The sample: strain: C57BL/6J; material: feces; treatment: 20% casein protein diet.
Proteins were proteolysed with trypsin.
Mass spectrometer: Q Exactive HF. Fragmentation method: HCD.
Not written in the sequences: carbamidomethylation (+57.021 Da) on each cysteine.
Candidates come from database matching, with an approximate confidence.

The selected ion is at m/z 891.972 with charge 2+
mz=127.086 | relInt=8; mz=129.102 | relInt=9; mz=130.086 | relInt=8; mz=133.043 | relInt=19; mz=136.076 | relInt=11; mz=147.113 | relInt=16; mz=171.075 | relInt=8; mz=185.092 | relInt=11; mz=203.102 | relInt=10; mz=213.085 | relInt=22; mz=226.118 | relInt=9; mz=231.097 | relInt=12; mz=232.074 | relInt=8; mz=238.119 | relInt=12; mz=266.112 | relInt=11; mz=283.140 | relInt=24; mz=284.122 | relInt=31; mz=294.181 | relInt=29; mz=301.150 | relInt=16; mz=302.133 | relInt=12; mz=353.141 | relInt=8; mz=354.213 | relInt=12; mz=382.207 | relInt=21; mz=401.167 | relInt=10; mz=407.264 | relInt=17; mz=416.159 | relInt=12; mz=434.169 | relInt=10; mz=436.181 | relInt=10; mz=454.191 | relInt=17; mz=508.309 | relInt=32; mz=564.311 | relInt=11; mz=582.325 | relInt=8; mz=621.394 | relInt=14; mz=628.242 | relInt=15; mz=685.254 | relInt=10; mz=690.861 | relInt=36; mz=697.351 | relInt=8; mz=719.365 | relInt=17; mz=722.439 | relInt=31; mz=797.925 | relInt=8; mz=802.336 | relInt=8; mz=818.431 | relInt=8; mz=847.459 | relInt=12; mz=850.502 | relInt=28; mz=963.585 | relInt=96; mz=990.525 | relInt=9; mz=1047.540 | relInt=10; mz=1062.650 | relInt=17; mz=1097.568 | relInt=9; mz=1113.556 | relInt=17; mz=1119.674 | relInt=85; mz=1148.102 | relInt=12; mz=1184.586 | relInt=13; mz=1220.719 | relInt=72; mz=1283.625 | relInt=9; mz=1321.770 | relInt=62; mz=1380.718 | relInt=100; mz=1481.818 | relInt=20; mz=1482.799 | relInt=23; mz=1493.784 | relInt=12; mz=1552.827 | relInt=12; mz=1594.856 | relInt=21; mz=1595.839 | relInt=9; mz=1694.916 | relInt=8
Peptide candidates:
- ETACTTGVLQTLTLFK (0.90)
- ETACTTGVLQTITLFK (0.05)
I/L variants: identical fragment masses.
Elemental formula: C78H131N19O26S
Bonds covered: 14 of 15
Observed mass: 1781.929 Da
Matched peaks (first sequence): {"129.10": "y1-H2O", "130.09": "y1-NH3", "133.04": "immonium C(cam)", "147.11": "y1", "203.10": "a2", "213.09": "b2-H2O", "231.10": "b2", "232.07": "AC internal", "284.12": "b3-H2O", "294.18": "y2", "302.13": "b3", "407.26": "y3", "434.17": "TACT internal", "508.31": "y4", "621.39": "y5", "722.44": "y6", "802.34": "b8-H2O", "818.43": "y15-H2O^2+", "850.50": "y7", "963.59": "y8", "1062.65": "y9", "1119.67": "y10", "1220.72": "y11", "1321.77": "y12", "1552.83": "y14"}
Likely also present: GPQVTVDGEVVTLPVATGHVSVTAEGR/3 at m/z 892.47, with b3 283.14, b4 382.21, b6 582.33, b7 697.35, y7 719.37, y11 1113.56, y14 1380.72, y16 1594.86